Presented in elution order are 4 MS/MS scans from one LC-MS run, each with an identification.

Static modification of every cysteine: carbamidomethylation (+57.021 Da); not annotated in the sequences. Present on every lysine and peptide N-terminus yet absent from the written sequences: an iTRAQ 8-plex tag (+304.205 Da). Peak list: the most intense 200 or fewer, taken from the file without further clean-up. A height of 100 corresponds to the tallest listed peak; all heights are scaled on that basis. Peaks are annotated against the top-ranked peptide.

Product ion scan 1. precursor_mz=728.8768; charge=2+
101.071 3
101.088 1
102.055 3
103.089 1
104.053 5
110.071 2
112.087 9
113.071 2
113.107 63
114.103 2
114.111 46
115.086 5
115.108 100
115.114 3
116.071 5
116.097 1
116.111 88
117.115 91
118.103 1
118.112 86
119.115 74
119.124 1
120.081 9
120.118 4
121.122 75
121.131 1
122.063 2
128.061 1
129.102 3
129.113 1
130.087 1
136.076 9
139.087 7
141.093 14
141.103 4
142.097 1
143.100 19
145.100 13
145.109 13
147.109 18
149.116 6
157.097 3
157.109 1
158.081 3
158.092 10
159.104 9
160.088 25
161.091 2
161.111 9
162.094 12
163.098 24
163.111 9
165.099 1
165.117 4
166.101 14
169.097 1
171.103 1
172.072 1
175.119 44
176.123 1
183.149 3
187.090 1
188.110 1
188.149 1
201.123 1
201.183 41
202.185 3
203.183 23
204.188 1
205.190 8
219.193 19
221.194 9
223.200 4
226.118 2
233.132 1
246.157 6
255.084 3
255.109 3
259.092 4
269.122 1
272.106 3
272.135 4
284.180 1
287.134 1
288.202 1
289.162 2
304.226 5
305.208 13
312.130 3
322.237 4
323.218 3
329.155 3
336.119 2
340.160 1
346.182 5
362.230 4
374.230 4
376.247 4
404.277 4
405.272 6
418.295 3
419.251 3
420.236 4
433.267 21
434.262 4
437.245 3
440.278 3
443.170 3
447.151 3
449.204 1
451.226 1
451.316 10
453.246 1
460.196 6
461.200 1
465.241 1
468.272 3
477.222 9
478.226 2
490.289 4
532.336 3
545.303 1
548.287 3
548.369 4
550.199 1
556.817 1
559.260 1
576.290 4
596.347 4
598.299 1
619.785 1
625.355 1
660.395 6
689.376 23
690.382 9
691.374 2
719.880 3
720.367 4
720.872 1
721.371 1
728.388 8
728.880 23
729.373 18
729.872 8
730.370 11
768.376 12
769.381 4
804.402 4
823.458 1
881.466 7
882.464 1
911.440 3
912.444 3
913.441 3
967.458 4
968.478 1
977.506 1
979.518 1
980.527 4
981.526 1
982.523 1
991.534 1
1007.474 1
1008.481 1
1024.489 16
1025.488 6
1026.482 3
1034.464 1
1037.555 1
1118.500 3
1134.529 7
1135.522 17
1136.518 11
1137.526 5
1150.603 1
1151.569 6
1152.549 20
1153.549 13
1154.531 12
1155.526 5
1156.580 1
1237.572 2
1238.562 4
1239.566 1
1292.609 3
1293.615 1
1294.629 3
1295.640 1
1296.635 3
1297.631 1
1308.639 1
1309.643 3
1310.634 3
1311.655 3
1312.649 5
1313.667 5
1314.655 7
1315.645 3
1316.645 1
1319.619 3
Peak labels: 175.119 [y1 +R] | 289.162 [y2 +N] | 346.182 [y3 +G] | 477.222 [y4 +M] | 576.290 [y5 +V] | 689.376 [y6 +L] | 804.402 [y7 +D] | 967.458 [y8 +Y] | 1024.489 [y9 +G] | 433.267 [b1 +Q] | 490.289 [b2 +G] | 768.376 [b4 +YD] | 881.466 [b5 +L] | 980.527 [b6 +V] | 157.109 [y1-H2O] | 158.092 [y1-NH3] | 272.135 [y2-NH3] | 329.155 [y3-NH3] | 460.196 [y4-NH3] | 559.260 [y5-NH3] | 1007.474 [y9-NH3] | 1150.603 [b8-H2O] | 1151.569 [b8-NH3] | 405.272 [a1] | 625.355 [a3] | 719.880 [precursor-H2O^2] | 720.367 [precursor-NH3^2] | 728.880 [precursor^2] | 336.119 [internal GYD] | 449.204 [internal GYDL] | 101.071 [Q immonium] | 104.053 [M immonium] | 112.087 [R-NH3 immonium] | 129.113 [R immonium] | 136.076 [Y immonium] | 113.107 [reporter] | 114.103 [reporter] | 114.111 [reporter] | 115.108 [reporter] | 115.114 [reporter] | 116.111 [reporter] | 117.115 [reporter] | 118.103 [reporter] | 118.112 [reporter] | 119.115 [reporter] | 120.118 [reporter] | 121.122 [reporter] | 176.123 [y1 13C] | 461.200 [y4-NH3 13C] | 478.226 [y4 13C] | 690.382 [y6 13C] | 720.872 [precursor-NH3^2 13C] | 721.371 [precursor-NH3^2 13C2] | 769.381 [b4 13C] | 882.464 [b5 13C] | 981.526 [b6 13C] | 982.523 [b6 13C2] | 1008.481 [y9-NH3 13C] | 1025.488 [y9 13C] | 1026.482 [y9 13C2]
Best candidate: QGYDLVMGNR - high
Molecular formula: C55[13C]7H101N18[15N]O19S; Intensity explained: 56%; From protein: Probable glycosyl transferase (MAE_59470, B0JJ61); Residues: 123-132; Observed mass: 1455.739 Da

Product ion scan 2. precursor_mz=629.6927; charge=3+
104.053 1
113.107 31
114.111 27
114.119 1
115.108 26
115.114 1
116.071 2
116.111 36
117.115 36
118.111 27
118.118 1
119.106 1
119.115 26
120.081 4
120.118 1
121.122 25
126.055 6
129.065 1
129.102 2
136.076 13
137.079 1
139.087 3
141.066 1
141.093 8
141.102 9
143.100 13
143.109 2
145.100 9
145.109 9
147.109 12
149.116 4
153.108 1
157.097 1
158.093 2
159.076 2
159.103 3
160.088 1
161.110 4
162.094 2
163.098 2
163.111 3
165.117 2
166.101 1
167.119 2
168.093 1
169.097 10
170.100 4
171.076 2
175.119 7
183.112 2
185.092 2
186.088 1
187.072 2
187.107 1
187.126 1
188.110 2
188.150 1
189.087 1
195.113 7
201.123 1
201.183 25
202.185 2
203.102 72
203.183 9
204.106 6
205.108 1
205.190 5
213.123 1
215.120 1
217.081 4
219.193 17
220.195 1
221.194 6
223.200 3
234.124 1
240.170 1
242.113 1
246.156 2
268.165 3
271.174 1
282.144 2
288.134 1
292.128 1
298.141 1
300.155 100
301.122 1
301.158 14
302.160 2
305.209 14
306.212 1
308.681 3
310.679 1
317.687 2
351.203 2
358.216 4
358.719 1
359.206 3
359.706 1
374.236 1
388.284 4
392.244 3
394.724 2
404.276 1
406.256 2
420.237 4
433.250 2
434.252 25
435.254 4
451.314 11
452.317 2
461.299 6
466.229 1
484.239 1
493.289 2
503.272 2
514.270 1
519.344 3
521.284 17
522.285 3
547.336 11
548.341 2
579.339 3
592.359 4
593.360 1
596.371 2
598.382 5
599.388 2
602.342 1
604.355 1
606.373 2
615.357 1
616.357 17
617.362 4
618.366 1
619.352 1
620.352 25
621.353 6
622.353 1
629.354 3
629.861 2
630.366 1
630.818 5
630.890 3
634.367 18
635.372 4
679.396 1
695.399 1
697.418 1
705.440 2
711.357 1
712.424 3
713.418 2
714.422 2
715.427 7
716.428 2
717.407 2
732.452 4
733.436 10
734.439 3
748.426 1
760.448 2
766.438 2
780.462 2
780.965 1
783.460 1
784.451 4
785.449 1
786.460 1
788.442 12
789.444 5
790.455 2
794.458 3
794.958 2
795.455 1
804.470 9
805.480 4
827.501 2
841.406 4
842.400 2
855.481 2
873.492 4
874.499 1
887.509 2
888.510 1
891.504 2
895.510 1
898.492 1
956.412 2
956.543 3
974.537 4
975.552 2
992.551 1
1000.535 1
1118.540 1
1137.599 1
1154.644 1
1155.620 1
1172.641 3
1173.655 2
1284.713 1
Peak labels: 203.102 [y2 +PS] | 300.155 [y3 +P] | 732.452 [y4 +K] | 895.510 [y5 +Y] | 434.252 [b1 +E] | 547.336 [b2 +L] | 634.367 [b3 +S] | 733.436 [b4 +V] | 804.470 [b5 +A] | 891.504 [b6 +S] | 992.551 [b7 +T] | 1155.620 [b8 +Y] | 794.458 [b9^2 +K] | 185.092 [y2-H2O] | 282.144 [y3-H2O] | 358.216 [y4-NH3^2] | 616.357 [b3-H2O] | 715.427 [b4-H2O] | 873.492 [b6-H2O] | 974.537 [b7-H2O] | 1137.599 [b8-H2O] | 406.256 [a1] | 519.344 [a2] | 606.373 [a3] | 705.440 [a4] | 141.066 [internal AS-H2O] | 159.076 [internal AS] | 167.119 [internal PP-CO] | 169.097 [internal SV-H2O] | 171.076 [internal ST-H2O] | 183.112 [internal LS-H2O] | 187.107 [internal SV] | 189.087 [internal ST] | 195.113 [internal PP] | 201.123 [internal LS] | 596.371 [internal YK] | 697.418 [internal TYK] | 784.451 [internal STYK] | 136.076 [Y immonium] | 305.209 [intact tag] | 113.107 [reporter] | 114.111 [reporter] | 114.119 [reporter] | 115.108 [reporter] | 115.114 [reporter] | 116.111 [reporter] | 117.115 [reporter] | 118.111 [reporter] | 118.118 [reporter] | 119.106 [reporter] | 119.115 [reporter] | 120.118 [reporter] | 121.122 [reporter] | 137.079 [Y immonium 13C] | 204.106 [y2 13C] | 205.108 [y2 13C2] | 301.158 [y3 13C] | 302.160 [y3 13C2] | 306.212 [intact tag 13C] | 358.719 [y4-NH3^2 13C] | 435.254 [b1 13C] | 548.341 [b2 13C] | 617.362 [b3-H2O 13C] | 618.366 [b3-H2O 13C2] | 635.372 [b3 13C] | 716.428 [b4-H2O 13C] | 734.439 [b4 13C] | 785.449 [internal STYK 13C] | 794.958 [b9^2 13C] | 795.455 [b9^2 13C2] | 805.480 [b5 13C] | 874.499 [b6-H2O 13C]
Best candidate: ELSVASTYKPPS - high
Molecular formula: C71[13C]14H139N19[15N]2O26; Intensity explained: 61%; From protein: Aspartate--tRNA(Asp/Asn) ligase (aspS, B0JNW9); Residues: 584-595; Observed mass: 1886.056 Da

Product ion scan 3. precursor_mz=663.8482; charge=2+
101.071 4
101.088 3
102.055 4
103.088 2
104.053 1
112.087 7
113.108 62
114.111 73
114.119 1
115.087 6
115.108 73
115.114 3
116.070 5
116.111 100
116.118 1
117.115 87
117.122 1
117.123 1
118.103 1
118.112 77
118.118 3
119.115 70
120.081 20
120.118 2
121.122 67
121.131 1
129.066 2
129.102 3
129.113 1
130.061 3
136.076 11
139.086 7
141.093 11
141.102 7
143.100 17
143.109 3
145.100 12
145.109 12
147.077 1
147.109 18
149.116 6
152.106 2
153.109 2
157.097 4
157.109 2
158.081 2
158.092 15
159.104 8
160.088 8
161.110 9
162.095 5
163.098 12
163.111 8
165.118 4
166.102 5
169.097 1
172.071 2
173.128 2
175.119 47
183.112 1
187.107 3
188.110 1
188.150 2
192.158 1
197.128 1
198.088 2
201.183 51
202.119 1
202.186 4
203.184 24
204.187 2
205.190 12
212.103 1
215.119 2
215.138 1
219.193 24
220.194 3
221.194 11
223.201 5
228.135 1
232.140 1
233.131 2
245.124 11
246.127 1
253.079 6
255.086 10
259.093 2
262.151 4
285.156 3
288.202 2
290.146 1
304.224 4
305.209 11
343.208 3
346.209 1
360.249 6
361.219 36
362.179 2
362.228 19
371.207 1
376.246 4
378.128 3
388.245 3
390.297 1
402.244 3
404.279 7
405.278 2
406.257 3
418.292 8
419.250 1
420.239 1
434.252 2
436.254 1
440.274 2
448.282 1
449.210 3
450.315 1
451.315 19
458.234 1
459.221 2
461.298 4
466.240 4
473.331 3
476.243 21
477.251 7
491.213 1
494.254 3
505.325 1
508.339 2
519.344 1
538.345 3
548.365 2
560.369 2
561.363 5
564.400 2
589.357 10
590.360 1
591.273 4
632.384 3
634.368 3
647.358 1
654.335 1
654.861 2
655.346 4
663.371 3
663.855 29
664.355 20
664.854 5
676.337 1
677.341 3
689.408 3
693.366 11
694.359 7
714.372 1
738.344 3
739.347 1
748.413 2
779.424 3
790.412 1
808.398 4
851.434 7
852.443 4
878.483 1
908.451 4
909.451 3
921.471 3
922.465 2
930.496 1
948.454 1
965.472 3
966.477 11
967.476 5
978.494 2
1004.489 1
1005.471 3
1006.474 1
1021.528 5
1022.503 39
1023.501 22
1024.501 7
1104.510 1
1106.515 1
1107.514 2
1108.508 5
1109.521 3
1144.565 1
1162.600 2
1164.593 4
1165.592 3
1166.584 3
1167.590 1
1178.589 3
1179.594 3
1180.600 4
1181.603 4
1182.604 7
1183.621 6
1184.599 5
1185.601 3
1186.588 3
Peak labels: 175.119 [y1 +R] | 262.151 [y2 +S] | 361.219 [y3 +V] | 476.243 [y4 +D] | 591.273 [y5 +D] | 738.344 [y6 +F] | 851.434 [y7 +L] | 965.472 [y8 +N] | 362.228 [b1 +G] | 589.357 [b3 +NL] | 966.477 [b6 +FDD] | 157.109 [y1-H2O] | 158.092 [y1-NH3] | 245.124 [y2-NH3] | 343.208 [y3-H2O] | 458.234 [y4-H2O] | 459.221 [y4-NH3] | 948.454 [b6-H2O] | 448.282 [a2] | 561.363 [a3] | 655.346 [precursor-NH3^2] | 663.855 [precursor^2] | 378.128 [internal FDD] | 491.213 [internal LFDD] | 112.087 [R-NH3 immonium] | 129.113 [R immonium] | 113.108 [reporter] | 114.111 [reporter] | 114.119 [reporter] | 115.108 [reporter] | 115.114 [reporter] | 116.111 [reporter] | 116.118 [reporter] | 117.115 [reporter] | 117.122 [reporter] | 118.103 [reporter] | 118.112 [reporter] | 118.118 [reporter] | 119.115 [reporter] | 120.118 [reporter] | 121.122 [reporter] | 246.127 [y2-NH3 13C] | 477.251 [y4 13C] | 590.360 [b3 13C] | 664.355 [precursor^2 13C] | 664.854 [precursor^2 13C2] | 739.347 [y6 13C] | 852.443 [y7 13C] | 967.476 [b6 13C]
Best candidate: GNLFDDVSR - high
Molecular formula: C50[13C]7H91N16[15N]O19; Intensity explained: 55%; From protein: TIGR04376 family protein (MAE_28220, B0JJK2); Residues: 2-10; Observed mass: 1325.682 Da

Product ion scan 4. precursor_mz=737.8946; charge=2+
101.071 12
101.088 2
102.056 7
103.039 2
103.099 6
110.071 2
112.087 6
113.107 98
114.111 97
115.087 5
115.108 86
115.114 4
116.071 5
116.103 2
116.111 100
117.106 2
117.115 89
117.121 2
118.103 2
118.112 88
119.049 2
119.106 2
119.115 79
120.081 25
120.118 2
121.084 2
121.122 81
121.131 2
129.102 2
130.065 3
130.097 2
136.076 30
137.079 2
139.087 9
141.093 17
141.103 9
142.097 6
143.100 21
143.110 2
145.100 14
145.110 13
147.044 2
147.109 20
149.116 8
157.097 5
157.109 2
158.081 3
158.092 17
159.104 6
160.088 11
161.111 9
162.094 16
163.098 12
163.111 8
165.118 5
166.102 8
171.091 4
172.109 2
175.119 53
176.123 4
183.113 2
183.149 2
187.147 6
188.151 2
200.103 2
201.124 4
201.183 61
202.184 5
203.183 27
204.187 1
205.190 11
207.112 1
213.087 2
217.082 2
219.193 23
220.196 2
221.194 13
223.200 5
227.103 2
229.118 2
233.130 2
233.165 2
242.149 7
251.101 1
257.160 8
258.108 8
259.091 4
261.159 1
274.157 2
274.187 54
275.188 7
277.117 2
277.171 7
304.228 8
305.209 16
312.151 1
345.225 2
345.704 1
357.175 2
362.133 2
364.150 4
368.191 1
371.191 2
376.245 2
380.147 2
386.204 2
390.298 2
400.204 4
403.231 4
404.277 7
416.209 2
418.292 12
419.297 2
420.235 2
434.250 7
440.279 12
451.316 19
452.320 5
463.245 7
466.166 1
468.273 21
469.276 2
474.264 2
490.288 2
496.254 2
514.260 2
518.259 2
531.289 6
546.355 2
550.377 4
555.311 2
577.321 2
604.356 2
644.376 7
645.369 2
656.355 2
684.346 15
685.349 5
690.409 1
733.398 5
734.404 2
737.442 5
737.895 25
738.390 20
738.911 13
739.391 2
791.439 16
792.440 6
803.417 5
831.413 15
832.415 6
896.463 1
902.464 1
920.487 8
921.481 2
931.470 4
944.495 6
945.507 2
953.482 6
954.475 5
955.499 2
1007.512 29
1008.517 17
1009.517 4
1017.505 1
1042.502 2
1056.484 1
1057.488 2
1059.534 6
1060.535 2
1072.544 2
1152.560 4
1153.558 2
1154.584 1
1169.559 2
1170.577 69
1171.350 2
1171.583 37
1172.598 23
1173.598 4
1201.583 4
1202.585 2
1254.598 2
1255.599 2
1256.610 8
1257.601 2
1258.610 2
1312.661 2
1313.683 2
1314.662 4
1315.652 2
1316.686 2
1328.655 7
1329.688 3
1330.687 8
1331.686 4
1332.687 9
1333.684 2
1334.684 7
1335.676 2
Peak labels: 175.119 [y1 +R] | 274.187 [y2 +V] | 403.231 [y3 +E] | 531.289 [y4 +Q] | 644.376 [y5 +L] | 791.439 [y6 +F] | 920.487 [y7 +E] | 1007.512 [y8 +S] | 468.273 [b1 +Y] | 555.311 [b2 +S] | 684.346 [b3 +E] | 831.413 [b4 +F] | 944.495 [b5 +L] | 1072.544 [b6 +Q] | 1201.583 [b7 +E] | 157.109 [y1-H2O] | 158.092 [y1-NH3] | 257.160 [y2-NH3] | 386.204 [y3-NH3] | 514.260 [y4-NH3] | 902.464 [y7-H2O] | 440.279 [a1] | 656.355 [a3] | 737.895 [precursor^2] | 357.175 [internal QEV] | 364.150 [internal SEF] | 371.191 [internal LQE] | 518.259 [internal EFLQ] | 101.071 [Q immonium] | 102.056 [E immonium] | 112.087 [R-NH3 immonium] | 136.076 [Y immonium] | 113.107 [reporter] | 114.111 [reporter] | 115.108 [reporter] | 115.114 [reporter] | 116.103 [reporter] | 116.111 [reporter] | 117.106 [reporter] | 117.115 [reporter] | 117.121 [reporter] | 118.103 [reporter] | 118.112 [reporter] | 119.106 [reporter] | 119.115 [reporter] | 120.118 [reporter] | 121.122 [reporter] | 137.079 [Y immonium 13C] | 176.123 [y1 13C] | 275.188 [y2 13C] | 469.276 [b1 13C] | 685.349 [b3 13C] | 738.390 [precursor^2 13C] | 792.440 [y6 13C] | 832.415 [b4 13C] | 1008.517 [y8 13C] | 1009.517 [y8 13C2] | 1202.585 [b7 13C]
Best candidate: YSEFLQEVR - high
Molecular formula: C60[13C]7H103N16[15N]O20; Intensity explained: 57%; From protein: ATP-dependent zinc metalloprotease FtsH (ftsH, B0JN40); Residues: 43-51; Observed mass: 1473.775 Da

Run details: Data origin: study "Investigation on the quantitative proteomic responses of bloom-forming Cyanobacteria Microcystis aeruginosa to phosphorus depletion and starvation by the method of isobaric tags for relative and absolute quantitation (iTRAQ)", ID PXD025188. Biological source: Microcystis aeruginosa. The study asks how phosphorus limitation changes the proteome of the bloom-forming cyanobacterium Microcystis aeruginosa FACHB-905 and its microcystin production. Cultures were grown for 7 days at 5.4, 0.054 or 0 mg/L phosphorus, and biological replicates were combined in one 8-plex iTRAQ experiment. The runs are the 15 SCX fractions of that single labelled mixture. Sample conditions: strain: FACHB-905; material: cells; medium: BG-11 with varied phosphorus; time: 7 days; mixed conditions: phosphorus 5.4 mg/L (2 replicates), 0.054 mg/L (3 replicates), 0 mg/L (3 replicates); fraction: SCX fraction 5. Cleavage enzyme: trypsin. Acquisition details: instrument Q Exactive HF, fragmentation HCD.